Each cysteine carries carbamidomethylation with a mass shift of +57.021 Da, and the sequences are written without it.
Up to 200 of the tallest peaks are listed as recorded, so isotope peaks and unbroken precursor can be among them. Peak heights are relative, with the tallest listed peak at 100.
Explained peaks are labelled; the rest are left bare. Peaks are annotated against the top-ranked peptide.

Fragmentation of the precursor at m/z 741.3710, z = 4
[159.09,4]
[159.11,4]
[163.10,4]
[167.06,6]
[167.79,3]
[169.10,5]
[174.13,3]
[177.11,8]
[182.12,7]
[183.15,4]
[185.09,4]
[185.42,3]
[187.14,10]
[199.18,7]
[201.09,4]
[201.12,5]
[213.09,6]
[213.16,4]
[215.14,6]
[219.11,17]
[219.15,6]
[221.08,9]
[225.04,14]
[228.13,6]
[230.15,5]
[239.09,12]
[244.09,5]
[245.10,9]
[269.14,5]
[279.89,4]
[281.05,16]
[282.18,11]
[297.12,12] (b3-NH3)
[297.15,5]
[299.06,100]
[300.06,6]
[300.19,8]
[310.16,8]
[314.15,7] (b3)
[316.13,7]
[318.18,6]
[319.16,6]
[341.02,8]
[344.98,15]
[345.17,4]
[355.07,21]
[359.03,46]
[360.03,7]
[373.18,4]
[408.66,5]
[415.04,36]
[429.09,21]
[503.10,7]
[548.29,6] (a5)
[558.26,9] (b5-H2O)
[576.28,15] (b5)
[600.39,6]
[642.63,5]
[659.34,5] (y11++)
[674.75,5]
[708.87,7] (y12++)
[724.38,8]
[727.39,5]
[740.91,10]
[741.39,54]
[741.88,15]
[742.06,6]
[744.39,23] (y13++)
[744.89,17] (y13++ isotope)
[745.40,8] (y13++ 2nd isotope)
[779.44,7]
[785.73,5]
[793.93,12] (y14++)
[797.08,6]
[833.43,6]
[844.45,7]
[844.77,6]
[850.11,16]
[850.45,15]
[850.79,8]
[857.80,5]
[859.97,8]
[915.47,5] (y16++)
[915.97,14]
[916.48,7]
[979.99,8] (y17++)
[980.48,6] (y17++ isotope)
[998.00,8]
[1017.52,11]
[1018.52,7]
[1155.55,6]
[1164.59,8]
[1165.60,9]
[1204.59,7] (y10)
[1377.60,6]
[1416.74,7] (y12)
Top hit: QGQYVPM[+15.9949]AIEDQVAVIYCGVRGHLDK
Assignment confidence: 0.90
Lower-ranked matches: n/a
Monoisotopic mass: 2961.4477 Da; Precursor error: +2.4 ppm; Share of listed intensity explained: 16%; Protein match: ATP synthase subunit alpha, mitochondrial (blw, P35381); Position in protein: 472-497; Protein's organism: Drosophila melanogaster; Neutral mass: 2961.455 Da

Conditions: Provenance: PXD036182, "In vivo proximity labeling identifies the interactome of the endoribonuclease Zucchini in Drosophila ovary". Sample origin: Drosophila melanogaster. Conditions of this sample: material: ovary; extract: streptavidin-enriched biotinylated peptides. The protease here was trypsin. Setup: Orbitrap Eclipse, HCD.